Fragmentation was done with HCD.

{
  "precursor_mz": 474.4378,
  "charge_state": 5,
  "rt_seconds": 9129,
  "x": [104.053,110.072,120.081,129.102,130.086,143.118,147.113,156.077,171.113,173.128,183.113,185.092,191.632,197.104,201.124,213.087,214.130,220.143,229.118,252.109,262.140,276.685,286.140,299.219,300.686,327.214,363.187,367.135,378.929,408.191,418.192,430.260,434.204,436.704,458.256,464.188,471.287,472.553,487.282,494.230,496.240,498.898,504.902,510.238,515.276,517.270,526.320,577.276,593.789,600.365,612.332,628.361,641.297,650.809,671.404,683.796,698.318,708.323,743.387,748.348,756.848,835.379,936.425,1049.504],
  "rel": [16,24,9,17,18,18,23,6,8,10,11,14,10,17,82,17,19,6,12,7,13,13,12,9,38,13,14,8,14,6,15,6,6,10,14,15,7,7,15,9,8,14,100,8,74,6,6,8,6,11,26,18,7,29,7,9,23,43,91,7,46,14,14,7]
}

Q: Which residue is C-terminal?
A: It is lysine (K).

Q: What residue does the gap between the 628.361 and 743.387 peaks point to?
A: A difference of 115.026 is observed; it matches aspartate (D), residue mass 115.027.

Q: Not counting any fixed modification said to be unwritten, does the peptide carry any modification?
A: The answer is no.

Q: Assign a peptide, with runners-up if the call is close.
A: GRIMGLDLPDGGHLTHGFMTDK [very high]

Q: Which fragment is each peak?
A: 504.902: y14+++ | 743.387: b7 | 201.124: LD-CO internal | 515.276: b5 | 756.848: y14++ | 708.323: y13++ | 650.809: y12++ | 110.072: imm. H | 698.318: y6 | 147.113: y1 | 214.130: b2 | 628.361: b6 | 143.118: GL-CO internal | 130.086: y1-NH3 | 213.087: PD internal | 129.102: y1-H2O | 197.104: b2-NH3 | 104.053: imm. M | 418.192: y7++ | 487.282: a5 | 464.188: PDGGH internal | 936.425: y8 | 185.092: PD-CO internal | 835.379: y7 | 458.256: b4 | 363.187: y3 | 262.140: y2 | 327.214: b3 | 229.118: LD internal | 286.140: GLD internal | 600.365: a6 | 494.230: y4 | 120.081: imm. F | 299.219: a3 | 171.113: GL internal | 577.276: PDGGHL internal | 367.135: DGGH internal | 1049.504: y9 | 641.297: y5 | 252.109: GGH internal | 472.553: y13+++ | 593.789: y10++ | 430.260: a4 | 434.204: y12+++

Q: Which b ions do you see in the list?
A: b2, b3, b4, b5, b6 and b7.

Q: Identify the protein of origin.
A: Serine hydroxymethyltransferase, cytosolic (SHMT1, P34896), residues 136 to 157.

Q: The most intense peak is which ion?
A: The annotation at m/z 504.902 is y14+++, which stands for the last 14 residues (PDGGHLTHGFMTDK), charge 3+.